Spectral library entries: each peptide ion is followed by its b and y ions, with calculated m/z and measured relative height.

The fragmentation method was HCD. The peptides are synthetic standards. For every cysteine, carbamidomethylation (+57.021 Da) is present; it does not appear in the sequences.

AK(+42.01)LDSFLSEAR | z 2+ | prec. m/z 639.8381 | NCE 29
[175.119:3] "y(1)"
[242.150:81] "b(2)"
[246.156:5] "y(2)"
[355.234:14] "b(3)"
[375.199:3] "y(3)"
[462.231:15] "y(4)"
[470.261:3] "b(4)"
[557.293:2] "b(5)"
[575.315:13] "y(5)"
[604.320:7] "y(10) 2+"
[704.361:2] "b(6)"
[722.383:12] "y(6)"
[809.415:27] "y(7)"
[817.445:1] "b(7)"
[924.442:62] "y(8)"
[1037.526:100] "y(9)"

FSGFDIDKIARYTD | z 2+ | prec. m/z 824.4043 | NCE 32
[235.108:30] "b(2)"
[292.129:31] "b(3)"
[398.156:2] "y(3)"
[433.740:6] "y(7) 2+"
[439.198:6] "b(4)"
[491.254:4] "y(8) 2+"
[547.796:14] "y(9) 2+"
[554.225:37] "b(5)"
[605.309:20] "y(10) 2+"
[625.294:69] "y(5)"
[625.830:15] "b(11) 2+"
[667.309:6] "b(6)"
[678.843:17] "y(11) 2+"
[707.354:67] "y(12) 2+"
[738.378:63] "y(6)"
[750.870:72] "y(13) 2+"
[757.886:11] "b(13) 2+"
[782.336:9] "b(7)"
[866.473:80] "y(7)"
[910.430:4] "b(8)"
[981.500:100] "y(8)"
[1023.515:10] "b(9)"
[1094.584:55] "y(9)"
[1209.611:51] "y(10)"
[1356.679:8] "y(11)"
[1413.716:20] "b(12)"
[1500.733:6] "y(13)"

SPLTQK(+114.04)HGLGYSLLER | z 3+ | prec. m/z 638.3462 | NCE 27
[175.119:11] "y(1)"
[185.092:31] "b(2)"
[298.176:14] "b(3)"
[399.224:8] "b(4)"
[417.246:3] "y(3)"
[453.743:9] "b(7) 2+"
[482.254:6] "b(8) 2+"
[527.282:4] "b(5)"
[530.330:6] "y(4)"
[538.796:20] "b(9) 2+"
[567.307:7] "b(10) 2+"
[572.809:9] "y(10) 2+"
[617.362:26] "y(5)"
[648.838:8] "b(11) 2+"
[693.878:22] "y(11) 2+"
[748.896:11] "b(13) 2+"
[757.907:16] "y(12) 2+"
[780.425:20] "y(6)"
[808.431:100] "y(13) 2+"
[837.446:46] "y(7)"
[864.973:77] "y(14) 2+"
[869.960:5] "b(15) 2+"
[906.479:6] "b(7)"
[950.531:8] "y(8)"
[1007.552:20] "y(9)"
[1144.611:7] "y(10)"